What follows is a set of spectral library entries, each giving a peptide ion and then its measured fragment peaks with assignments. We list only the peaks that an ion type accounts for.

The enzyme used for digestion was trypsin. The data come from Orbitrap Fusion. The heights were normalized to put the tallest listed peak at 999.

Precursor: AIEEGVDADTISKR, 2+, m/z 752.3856
157.1328   750 <a2>
175.1180   142 <y1>
185.1276   417 <b2>
231.0968   63 <internal EE-CO>
241.0808   71 <internal EE-H2O>
259.0916   155 <internal EE>
314.1700   267 <b3>
316.1140   117 <internal EEG>
390.2450   223 <y3>
443.2151   92 <b4>
500.2349   130 <b5>
531.2830   291 <y10++>
571.3062   96 <a6>
586.8008   146 <y11-H2O++>
595.8021   308 <y11++>
599.3003   87 <b6>
604.3763   322 <y5>
651.3183   357 <y12-H2O++>
660.3242   732 <y12++>
714.3293   58 <b7>
716.8653   152 <y13++>
719.4038   198 <y6>
743.3764   223 <prec-H2O++>
790.4384   499 <y7>
905.4658   999 <y8>
1004.5303   240 <y9>
1061.5522   866 <y10>
1190.5911   347 <y11>
1301.6155   64 <y12-H2O>
1302.6281   90 <y12-H2O M+1>
1319.6390   326 <y12>
Posterior probability: 99%

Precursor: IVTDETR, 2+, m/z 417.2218
158.0921   19 <y1-NH3>
175.1185   71 <y1>
185.1644   708 <a2>
201.1231   15 <internal VT>
213.1592   172 <b2>
217.0813   18 <internal TD>
259.1395   31 <y2-NH3>
276.1662   208 <y2>
346.1241   16 <internal TDE>
351.6742   44 <y6-H2O++>
387.1980   16 <y3-H2O>
405.2086   209 <y3>
408.2162   22 <prec-H2O++>
520.2351   88 <y4>
603.2703   16 <y5-H2O>
604.2596   26 <y5-NH3>
621.2821   999 <y5>
702.3400   49 <y6-H2O>
720.3495   185 <y6>
Posterior probability: 99%